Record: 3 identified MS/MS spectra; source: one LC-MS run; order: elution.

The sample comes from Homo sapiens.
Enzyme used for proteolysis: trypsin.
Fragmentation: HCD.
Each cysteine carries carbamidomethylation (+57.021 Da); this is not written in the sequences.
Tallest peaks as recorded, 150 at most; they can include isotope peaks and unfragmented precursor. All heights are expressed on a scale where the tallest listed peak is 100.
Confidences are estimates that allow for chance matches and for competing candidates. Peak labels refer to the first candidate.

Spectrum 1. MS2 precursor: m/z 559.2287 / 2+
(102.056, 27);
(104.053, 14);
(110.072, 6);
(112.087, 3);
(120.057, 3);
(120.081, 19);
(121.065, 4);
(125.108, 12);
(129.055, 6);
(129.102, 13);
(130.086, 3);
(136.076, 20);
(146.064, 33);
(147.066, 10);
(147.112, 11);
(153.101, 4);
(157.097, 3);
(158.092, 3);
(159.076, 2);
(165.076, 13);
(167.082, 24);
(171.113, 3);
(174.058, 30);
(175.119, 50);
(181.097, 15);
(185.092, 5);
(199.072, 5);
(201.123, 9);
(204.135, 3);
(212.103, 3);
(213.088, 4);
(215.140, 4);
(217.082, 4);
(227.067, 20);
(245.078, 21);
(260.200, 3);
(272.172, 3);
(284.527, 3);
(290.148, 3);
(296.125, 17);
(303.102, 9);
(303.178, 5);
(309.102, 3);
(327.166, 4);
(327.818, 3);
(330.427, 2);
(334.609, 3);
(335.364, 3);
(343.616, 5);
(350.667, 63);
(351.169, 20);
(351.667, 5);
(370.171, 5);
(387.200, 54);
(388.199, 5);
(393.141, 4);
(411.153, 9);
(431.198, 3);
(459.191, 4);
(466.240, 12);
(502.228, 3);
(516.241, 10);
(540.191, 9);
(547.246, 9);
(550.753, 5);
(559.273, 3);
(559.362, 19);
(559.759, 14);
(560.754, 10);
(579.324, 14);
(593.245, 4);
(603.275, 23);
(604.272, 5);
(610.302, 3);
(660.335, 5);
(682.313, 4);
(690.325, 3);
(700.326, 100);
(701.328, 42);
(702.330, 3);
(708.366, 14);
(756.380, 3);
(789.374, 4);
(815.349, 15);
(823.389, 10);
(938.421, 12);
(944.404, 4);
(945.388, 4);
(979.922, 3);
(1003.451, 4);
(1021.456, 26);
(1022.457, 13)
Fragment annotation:
102.056,imm. E
104.053,imm. M
112.087,imm. R-NH3
146.064,a1
147.066,a1+i
157.097,internal PS-CO
158.092,y1-NH3
167.082,internal PS-H2O
174.058,b1
175.119,y1
185.092,internal PS
199.072,internal SE-H2O
213.088,internal DP
217.082,internal SE
227.067,internal ED-H2O
245.078,internal ED
290.148,y2
303.102,b2
350.667,y6^2
351.169,y6^2+i
351.667,y6^2+2i
370.171,y3-NH3
387.200,y3
388.199,y3+i
516.241,y4
603.275,y5
682.313,y6-H2O
700.326,y6
701.328,y6+i
702.330,y6+2i
815.349,y7
944.404,y8
Peptide matches: {"[+42.0106]-MEDPSEPDR": 0.99}

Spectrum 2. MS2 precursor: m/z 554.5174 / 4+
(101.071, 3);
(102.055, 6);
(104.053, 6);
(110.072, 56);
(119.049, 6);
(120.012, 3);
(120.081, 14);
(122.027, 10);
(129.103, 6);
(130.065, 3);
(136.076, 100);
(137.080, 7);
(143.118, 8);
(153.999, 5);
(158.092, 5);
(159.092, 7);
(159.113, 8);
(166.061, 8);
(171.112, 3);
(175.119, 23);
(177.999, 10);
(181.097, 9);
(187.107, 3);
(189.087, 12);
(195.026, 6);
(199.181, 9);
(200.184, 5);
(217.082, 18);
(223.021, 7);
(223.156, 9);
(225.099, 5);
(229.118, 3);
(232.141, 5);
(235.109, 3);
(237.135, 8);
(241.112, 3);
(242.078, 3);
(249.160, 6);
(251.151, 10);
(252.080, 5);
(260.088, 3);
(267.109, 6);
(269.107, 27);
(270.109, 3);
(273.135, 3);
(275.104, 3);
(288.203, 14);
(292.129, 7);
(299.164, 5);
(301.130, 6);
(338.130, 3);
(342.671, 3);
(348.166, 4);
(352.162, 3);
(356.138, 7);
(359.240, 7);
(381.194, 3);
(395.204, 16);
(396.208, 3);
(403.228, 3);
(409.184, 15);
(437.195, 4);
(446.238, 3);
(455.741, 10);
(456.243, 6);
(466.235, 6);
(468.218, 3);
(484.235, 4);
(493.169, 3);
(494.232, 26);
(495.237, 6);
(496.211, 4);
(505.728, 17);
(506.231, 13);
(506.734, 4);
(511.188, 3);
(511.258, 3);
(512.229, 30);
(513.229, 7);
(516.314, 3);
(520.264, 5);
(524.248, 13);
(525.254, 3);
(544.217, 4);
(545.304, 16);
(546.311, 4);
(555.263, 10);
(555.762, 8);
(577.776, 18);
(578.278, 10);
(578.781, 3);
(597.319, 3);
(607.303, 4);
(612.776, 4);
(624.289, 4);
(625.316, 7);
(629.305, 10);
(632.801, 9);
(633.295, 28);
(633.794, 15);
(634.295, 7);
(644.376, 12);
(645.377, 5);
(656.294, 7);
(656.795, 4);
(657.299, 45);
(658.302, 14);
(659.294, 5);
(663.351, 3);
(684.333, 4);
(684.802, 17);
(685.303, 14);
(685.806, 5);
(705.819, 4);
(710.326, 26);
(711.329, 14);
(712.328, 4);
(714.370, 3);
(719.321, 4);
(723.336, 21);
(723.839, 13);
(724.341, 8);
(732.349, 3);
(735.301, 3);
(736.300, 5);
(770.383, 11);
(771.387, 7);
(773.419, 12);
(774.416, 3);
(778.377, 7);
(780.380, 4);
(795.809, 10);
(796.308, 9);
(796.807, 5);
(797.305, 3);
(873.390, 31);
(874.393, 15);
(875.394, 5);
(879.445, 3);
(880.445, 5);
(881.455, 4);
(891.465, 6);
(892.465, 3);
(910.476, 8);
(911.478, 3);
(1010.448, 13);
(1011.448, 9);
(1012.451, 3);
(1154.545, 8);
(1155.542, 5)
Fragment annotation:
101.071,imm. Q
102.055,imm. E
110.072,imm. H
136.076,imm. Y
137.080,imm. Y+i
158.092,y1-NH3
175.119,y1
223.156,a2
229.118,internal ID
235.109,internal AY
251.151,b2
267.109,internal EH
288.203,y2
292.129,internal YQ
348.166,b3-H2O
359.240,y3
455.741,y8^2
456.243,y8^2+i
494.232,b5
495.237,b5+i
511.258,y9-H2O^2
520.264,y9^2
545.304,y5
546.311,y5+i
577.776,y10^2
578.278,y10^2+i
578.781,y10^2+2i
629.305,a6
632.801,y11-H2O^2
633.295,y11-NH3^2
633.794,y11-NH3^2+i
634.295,y11-NH3^2+2i
644.376,y6
645.377,y6+i
657.299,b6
658.302,b6+i
723.336,y12^2
723.839,y12^2+i
724.341,y12^2+2i
770.383,b7
771.387,b7+i
773.419,y7
774.416,y7+i
910.476,y8
911.478,y8+i
1154.545,y10
1155.542,y10+i
Peptide matches: {"HIDGAYIYQN[+0.9840]EHEVGEAIR": 0.99}

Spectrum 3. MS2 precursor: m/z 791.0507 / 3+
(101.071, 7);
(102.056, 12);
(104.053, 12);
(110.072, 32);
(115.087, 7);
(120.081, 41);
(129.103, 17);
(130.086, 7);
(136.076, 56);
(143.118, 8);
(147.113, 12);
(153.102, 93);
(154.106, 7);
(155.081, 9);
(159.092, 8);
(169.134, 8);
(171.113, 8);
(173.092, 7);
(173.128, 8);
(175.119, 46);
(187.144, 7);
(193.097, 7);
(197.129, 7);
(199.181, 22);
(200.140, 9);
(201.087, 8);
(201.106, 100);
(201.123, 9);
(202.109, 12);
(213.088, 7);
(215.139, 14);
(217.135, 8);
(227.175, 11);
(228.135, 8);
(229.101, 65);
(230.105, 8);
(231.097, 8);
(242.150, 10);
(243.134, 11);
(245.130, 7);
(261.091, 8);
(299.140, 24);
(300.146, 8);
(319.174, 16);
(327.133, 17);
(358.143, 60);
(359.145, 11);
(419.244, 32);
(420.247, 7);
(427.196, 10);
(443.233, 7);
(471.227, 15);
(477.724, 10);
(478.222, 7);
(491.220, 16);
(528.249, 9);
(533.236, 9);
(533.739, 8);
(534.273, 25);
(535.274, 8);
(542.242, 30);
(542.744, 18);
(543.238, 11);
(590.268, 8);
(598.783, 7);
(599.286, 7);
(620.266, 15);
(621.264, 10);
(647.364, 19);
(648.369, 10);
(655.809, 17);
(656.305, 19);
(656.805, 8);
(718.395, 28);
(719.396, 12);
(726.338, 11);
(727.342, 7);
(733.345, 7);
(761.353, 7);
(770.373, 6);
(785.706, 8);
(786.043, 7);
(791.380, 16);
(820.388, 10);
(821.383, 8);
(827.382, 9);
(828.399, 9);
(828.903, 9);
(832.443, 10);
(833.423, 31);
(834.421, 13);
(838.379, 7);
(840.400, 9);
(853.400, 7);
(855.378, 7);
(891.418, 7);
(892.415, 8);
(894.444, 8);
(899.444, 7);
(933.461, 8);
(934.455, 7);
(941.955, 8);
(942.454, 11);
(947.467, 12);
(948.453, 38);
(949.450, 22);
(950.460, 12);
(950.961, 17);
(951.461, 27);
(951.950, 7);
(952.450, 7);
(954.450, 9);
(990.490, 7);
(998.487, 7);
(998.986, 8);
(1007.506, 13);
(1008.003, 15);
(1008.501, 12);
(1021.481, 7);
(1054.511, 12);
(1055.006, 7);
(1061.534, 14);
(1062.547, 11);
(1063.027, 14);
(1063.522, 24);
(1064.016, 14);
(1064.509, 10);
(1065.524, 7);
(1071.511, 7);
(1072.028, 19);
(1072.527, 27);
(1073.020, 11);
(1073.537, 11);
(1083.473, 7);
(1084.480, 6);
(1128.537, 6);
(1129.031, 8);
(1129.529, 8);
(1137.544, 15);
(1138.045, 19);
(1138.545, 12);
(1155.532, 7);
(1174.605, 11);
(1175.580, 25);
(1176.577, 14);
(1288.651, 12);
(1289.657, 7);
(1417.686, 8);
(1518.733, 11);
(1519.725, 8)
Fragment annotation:
102.056,imm. E
104.053,imm. M
110.072,imm. H
173.128,internal IS-CO
175.119,y1
200.140,internal IN-CO
201.106,a2
201.123,internal IS
202.109,a2+i
213.088,internal TE-H2O
215.139,internal EI-CO
228.135,internal IN
229.101,b2
230.105,b2+i
231.097,internal TE
243.134,internal EI
261.091,internal ME
358.143,b3
359.145,b3+i
419.244,y3
420.247,y3+i
427.196,b8^2
443.233,a4
471.227,b4
477.724,b9^2
478.222,b9^2+i
533.236,b10-H2O^2
533.739,b10-H2O^2+i
534.273,y4
535.274,y4+i
542.242,b10^2
542.744,b10^2+i
598.783,b11^2
599.286,b11^2+i
647.364,y5
648.369,y5+i
655.809,b12^2
656.305,b12^2+i
656.805,b12^2+2i
718.395,y6
719.396,y6+i
761.353,b14-NH3^2
827.382,b15^2
828.399,y14^2
828.903,y14^2+i
833.423,y7
834.421,y7+i
853.400,b8
941.955,y17-H2O^2
942.454,y17-NH3^2
948.453,y8
949.450,y8+i
950.460,y8+2i
950.961,y17^2
951.461,y17^2+i
954.450,b9
998.487,y18-H2O^2
998.986,y18-H2O^2+i
1007.506,y18^2
1008.003,y18^2+i
1008.501,y18^2+2i
1061.534,y9
1063.027,y19-H2O^2
1063.522,y19-NH3^2
1064.016,y19-NH3^2+i
1064.509,y19-NH3^2+2i
1072.028,y19^2
1072.527,y19^2+i
1073.020,y19^2+2i
1083.473,b10
1084.480,b10+i
1128.537,y20-H2O^2
1129.031,y20-H2O^2+i
1129.529,y20-H2O^2+2i
1137.544,y20^2
1138.045,y20^2+i
1138.545,y20^2+2i
1175.580,y10
1176.577,y10+i
1288.651,y11
1289.657,y11+i
1417.686,y12
1518.733,y13
1519.725,y13+i
Peptide matches: {"PMEISGTHTEINLDN[+0.9840]AIDMIR": 0.99}